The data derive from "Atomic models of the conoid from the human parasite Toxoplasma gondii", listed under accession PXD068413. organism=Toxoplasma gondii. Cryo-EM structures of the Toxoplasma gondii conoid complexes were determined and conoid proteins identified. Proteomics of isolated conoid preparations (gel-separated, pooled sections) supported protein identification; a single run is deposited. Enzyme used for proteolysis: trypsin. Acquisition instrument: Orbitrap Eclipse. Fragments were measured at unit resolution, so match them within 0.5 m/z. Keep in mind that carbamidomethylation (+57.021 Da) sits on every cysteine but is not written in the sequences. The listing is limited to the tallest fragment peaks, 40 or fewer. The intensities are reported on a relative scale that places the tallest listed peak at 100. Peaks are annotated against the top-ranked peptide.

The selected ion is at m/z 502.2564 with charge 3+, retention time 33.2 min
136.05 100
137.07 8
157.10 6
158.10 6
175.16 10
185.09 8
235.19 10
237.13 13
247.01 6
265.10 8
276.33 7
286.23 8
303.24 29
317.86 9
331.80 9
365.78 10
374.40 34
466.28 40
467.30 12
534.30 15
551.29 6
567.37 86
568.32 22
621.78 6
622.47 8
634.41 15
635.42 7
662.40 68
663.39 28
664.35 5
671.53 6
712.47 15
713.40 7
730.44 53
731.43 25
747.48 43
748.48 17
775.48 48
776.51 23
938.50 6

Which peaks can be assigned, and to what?
175.16	y1 +R
303.24	y3 +AG
466.28	y4 +Y
567.37	y5 +T
730.44	y6 +Y
365.78	y6^2
621.78	y10^2
671.53	y11^2 +V
534.30	b4
662.40	b5 +Q
331.80	b5^2
775.48	b6 +I
938.50	b7 +Y
157.10	y1-H2O
286.23	y3-NH3
235.19	a2
634.41	a5
136.05	immonium Y
467.30	y4+i
568.32	y5+i
663.39	b5+i
731.43	y6+i
776.51	b6+i

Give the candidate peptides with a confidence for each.
YVRDQIYTYAGR
Probability: 99%
Other possibilities: -

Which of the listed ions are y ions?
y1, y3, y4, y5, y6, y10 and y11.